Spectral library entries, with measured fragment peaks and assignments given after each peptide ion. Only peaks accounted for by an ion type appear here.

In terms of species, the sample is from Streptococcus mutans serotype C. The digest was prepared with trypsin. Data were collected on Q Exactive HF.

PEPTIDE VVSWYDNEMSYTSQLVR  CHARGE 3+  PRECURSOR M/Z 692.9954
1605.735 4 <y13>
1442.662 7 <y12>
1424.648 4 <y12-H2O>
1327.630 4 <y11>
1213.590 6 <y10>
1195.575 4 <y10-H2O>
1193.495 3 <b10-H2O>
1084.545 28 <y9>
1066.533 10 <y9-H2O>
993.433 14 <b8>
976.406 5 <b8-NH3>
975.413 4 <b8-H2O>
953.505 100 <y8>
935.494 14 <y8-H2O>
866.473 52 <y7>
864.397 3 <b7>
703.410 95 <y6>
685.399 4 <y6-H2O>
602.362 67 <y5>
552.208 5 <int. SWYD>
536.249 4 <int. VSWY>
522.183 9 <int. YDNE>
515.330 21 <y4>
498.305 4 <y4-NH3>
465.179 4 <int. WYD>
454.244 5 <b4-H2O>
437.182 5 <int. SWY>
393.140 5 <int. YDN>
387.271 15 <y3>
375.131 3 <int. NEM>
370.246 3 <y3-NH3>
359.119 8 <int. DNE>
329.182 4 <int. SQL>
286.176 7 <b3>
279.097 3 <int. YD>
274.187 16 <y2>
274.119 24 <int. SW>
268.165 3 <b3-H2O>
257.160 4 <y2-NH3>
251.103 5 <int. SY>
246.124 19 <int. SW-CO>
244.093 7 <int. NE>
230.078 5 <int. DN>
226.082 4 <int. NE-H2O>
223.108 16 <int. SY-CO>
216.098 6 <int. SQ>
199.144 26 <b2>
175.119 29 <y1>
171.149 51 <a2>
159.092 16 <W immonium>
Confidence in the match: near certain

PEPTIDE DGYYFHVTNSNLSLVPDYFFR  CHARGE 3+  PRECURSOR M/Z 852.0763
1498.686 4 <b13>
1481.623 10 <b13-NH3>
1480.631 7 <b13-H2O>
1411.626 3 <b12>
1298.541 12 <b11>
1184.511 7 <b10>
1143.587 21 <y9>
1097.473 4 <b9>
1056.558 14 <y8>
1043.490 4 <b18++>
983.439 4 <b8>
943.457 22 <y7>
882.377 10 <b7>
844.399 100 <y6>
827.382 3 <y6-NH3>
783.317 3 <b6>
747.344 4 <y5>
741.324 3 <b13-NH3++>
729.381 3 <y12++>
632.320 40 <y4>
422.703 8 <y6++>
376.152 4 <int. PDY>
336.120 7 <b3>
228.135 4 <int. NL>
213.087 4 <int. PD>
202.081 2 <int. NS>
201.123 7 <int. VT>
183.113 4 <int. VT-H2O>
Confidence in the match: near certain

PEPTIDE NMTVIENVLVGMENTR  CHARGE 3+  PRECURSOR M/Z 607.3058
919.466 30 <y8>
901.442 12 <b8>
884.423 7 <b8-NH3>
883.431 4 <b8-H2O>
806.382 71 <y7>
802.374 9 <b7>
785.350 5 <b7-NH3>
707.313 100 <y6>
690.291 2 <y6-NH3>
689.304 7 <y6-H2O>
688.334 4 <b6>
650.292 13 <y5>
559.289 4 <b5>
519.251 11 <y4>
456.245 5 <int. VIEN>
446.204 6 <b4>
428.195 13 <b4-H2O>
390.210 7 <y3>
357.177 5 <int. IEN>
347.138 5 <b3>
329.127 14 <b3-H2O>
314.207 3 <int. TVI>
246.091 9 <b2>
244.093 4 <int. EN>
218.096 10 <a2>
213.161 4 <int. VI>
201.124 6 <int. TV>
185.164 9 <int. VI-CO>
175.119 35 <y1>
173.129 4 <int. TV-CO>
Confidence in the match: near certain

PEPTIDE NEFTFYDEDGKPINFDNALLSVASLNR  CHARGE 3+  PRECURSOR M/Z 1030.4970
1743.930 85 <y16>
1726.897 11 <y16-NH3>
1533.797 24 <y14>
1419.735 17 <y13>
1272.678 20 <y12>
1226.102 4 <y22++>
1157.668 38 <y11>
1043.613 16 <y10>
972.584 52 <y9>
965.029 13 <y18++>
859.497 81 <y8>
746.412 100 <y7>
659.384 19 <y6>
621.264 6 <b5-H2O>
560.313 46 <y5>
527.212 5 <int. TFYD>
492.207 13 <b4>
489.281 21 <y4>
474.198 28 <b4-H2O>
472.253 5 <y4-NH3>
426.163 6 <int. FYD>
412.183 5 <int. TFY>
394.174 5 <int. TFY-H2O>
391.160 53 <b3>
374.137 5 <b3-NH3>
373.150 5 <b3-H2O>
325.186 5 <int. PIN>
289.162 6 <y2>
249.124 18 <int. FT>
244.093 63 <b2>
226.082 21 <b2-H2O>
221.127 6 <int. FT-CO>
216.097 36 <a2>
Confidence in the match: near certain

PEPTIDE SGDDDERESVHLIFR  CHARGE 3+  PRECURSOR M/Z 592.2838
1090.424 48 <b10>
991.361 12 <b9>
844.404 49 <y14++>
815.898 27 <y13++>
758.881 14 <y12++ 13C>
758.385 13 <y12++>
700.868 10 <y11++>
685.413 35 <y5>
643.351 12 <y10++>
548.356 100 <y4>
435.272 62 <y3>
343.212 34 <y5++>
322.188 10 <y2>
175.119 38 <y1>
145.061 32 <b2>
Confidence in the match: near certain